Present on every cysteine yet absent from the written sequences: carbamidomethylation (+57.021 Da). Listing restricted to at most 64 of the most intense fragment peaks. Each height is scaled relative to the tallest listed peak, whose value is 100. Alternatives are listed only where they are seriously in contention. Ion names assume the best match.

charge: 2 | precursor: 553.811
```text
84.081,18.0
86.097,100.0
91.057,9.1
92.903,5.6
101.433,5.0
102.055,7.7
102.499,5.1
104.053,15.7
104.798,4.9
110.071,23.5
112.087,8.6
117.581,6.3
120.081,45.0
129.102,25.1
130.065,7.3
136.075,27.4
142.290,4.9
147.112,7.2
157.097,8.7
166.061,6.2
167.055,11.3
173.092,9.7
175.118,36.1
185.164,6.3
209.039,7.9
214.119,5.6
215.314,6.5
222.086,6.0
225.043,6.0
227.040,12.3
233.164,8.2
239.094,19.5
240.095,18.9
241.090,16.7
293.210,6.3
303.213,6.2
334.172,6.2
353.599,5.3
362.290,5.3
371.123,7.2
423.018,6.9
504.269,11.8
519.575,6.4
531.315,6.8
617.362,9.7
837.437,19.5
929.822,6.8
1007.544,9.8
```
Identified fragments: imm(L/I) at 86.097 | imm(R-NH3) at 112.087 | a2 at 129.102 | imm(Y) at 136.075 | b2 at 157.097 | y1 at 175.118 | internal-LGY at 334.172 | y4 at 504.269 | y5 at 617.362 | y7 at 837.437 | y9 at 1007.544
Ranking:
- VGLGYLTLDR	firm, 99%
PTMs: none
Molecular formula: C50H83N13O15
Intensity explained: 42%
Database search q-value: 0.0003
Taxon: Nitrospira moscoviensis

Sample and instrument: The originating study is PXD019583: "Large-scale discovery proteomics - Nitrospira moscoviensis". The material is from Nitrospira moscoviensis. The sample: run type: fraction series; strain: M-1; genome: NZ_CP011801.1; material: cells; medium: NOB mineral salts medium with nitrite; setting: membrane bioreactor, steady state; extract: soluble protein fraction, high pH reversed-phase fractionated; fraction: high pH fraction 8. The protease here was trypsin. The data come from Q Exactive.